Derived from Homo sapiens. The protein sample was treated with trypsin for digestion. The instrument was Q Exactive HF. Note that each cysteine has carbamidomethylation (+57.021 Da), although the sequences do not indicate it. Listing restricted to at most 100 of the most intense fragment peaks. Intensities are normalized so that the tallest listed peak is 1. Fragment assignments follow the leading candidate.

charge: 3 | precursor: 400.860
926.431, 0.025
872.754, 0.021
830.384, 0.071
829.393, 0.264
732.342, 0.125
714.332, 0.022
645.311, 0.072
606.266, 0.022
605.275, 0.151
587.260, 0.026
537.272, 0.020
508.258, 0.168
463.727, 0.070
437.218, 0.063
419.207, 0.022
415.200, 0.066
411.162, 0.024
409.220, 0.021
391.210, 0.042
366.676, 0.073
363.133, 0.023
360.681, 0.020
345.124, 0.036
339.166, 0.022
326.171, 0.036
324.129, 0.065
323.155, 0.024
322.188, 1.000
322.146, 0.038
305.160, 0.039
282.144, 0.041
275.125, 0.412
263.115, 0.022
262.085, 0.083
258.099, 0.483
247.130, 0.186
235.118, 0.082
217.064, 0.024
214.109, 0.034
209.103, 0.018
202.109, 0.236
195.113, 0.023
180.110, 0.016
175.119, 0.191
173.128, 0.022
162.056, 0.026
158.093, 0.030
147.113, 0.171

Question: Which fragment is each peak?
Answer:
y1	175.119
y2	322.188
y3	437.218
y4	508.258
y5	645.311
y5^2+	323.155
y6	732.342
y6^2+	366.676
y7	829.393
y7^2+	415.200
y8^2+	463.727
b2	275.125
b4^2+	235.118
y1-NH3	158.093
y2-NH3	305.160
y3-H2O	419.207
y6-H2O	714.332
a2	247.130
internal-PP	195.113
internal-HA	209.103
internal-PPS	282.144
internal-HAD	324.129
internal-SHAD	411.162

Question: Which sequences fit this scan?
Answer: HHPPSHADFR
Estimated confidence: 99%
Alternatives: -

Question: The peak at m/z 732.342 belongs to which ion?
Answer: That peak, m/z 732.342, is y6: the last 6 residues (SHADFR), charge 1+.

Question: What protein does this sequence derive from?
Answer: FERM, ARHGEF and pleckstrin domain-containing protein 1 (FARP1, Q9Y4F1), residues 702 to 711.

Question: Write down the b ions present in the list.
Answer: b2 and b4.

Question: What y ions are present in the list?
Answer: y1, y2, y3, y4, y5, y6, y7 and y8.